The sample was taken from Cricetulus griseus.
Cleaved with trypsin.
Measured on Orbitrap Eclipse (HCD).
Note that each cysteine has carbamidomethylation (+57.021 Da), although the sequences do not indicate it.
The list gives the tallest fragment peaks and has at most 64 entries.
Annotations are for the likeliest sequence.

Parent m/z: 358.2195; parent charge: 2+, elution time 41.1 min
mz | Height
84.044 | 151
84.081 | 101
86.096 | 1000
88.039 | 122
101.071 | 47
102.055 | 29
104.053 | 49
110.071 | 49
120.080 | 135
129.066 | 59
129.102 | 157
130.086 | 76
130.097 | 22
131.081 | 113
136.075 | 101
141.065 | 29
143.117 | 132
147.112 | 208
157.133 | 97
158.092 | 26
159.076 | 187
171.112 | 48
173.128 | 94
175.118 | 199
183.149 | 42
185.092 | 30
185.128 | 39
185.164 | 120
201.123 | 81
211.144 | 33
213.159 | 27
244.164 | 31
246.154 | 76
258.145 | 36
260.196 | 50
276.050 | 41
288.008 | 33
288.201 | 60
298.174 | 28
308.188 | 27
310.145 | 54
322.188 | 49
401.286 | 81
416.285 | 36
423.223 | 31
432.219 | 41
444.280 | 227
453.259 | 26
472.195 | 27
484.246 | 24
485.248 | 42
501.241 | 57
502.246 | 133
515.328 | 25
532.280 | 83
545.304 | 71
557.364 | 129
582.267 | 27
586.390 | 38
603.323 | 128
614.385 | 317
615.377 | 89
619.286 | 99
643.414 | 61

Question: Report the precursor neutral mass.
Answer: (m/z − 1.00728) × 2 = 714.424 Da.

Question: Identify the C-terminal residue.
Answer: K (lysine).

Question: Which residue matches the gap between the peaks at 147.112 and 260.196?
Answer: Observed difference: 113.084. Matching residue: leucine or isoleucine (L/I). Residue mass: 113.084.

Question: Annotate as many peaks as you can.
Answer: 147.112 is y1 +K, 260.196 is y2 +L, 444.280 is y4 +SP, 557.364 is y5 +L, 614.385 is y6 +G, 159.076 is b2 +TG, 129.102 is y1-H2O, 130.086 is y1-NH3, 141.065 is b2-H2O, 131.081 is a2, 244.164 is a3, 143.117 is int GL-CO, 171.112 is int GL, 173.128 is int LS-CO, 183.149 is int PL-CO, 185.092 is int SP, 201.123 is int LS, 211.144 is int PL, 258.145 is int GLS, 298.174 is int LSP, 84.081 is imm. K-NH3, 86.096 is imm. L/I

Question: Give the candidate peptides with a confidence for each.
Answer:
1) TGLSPLK, very strong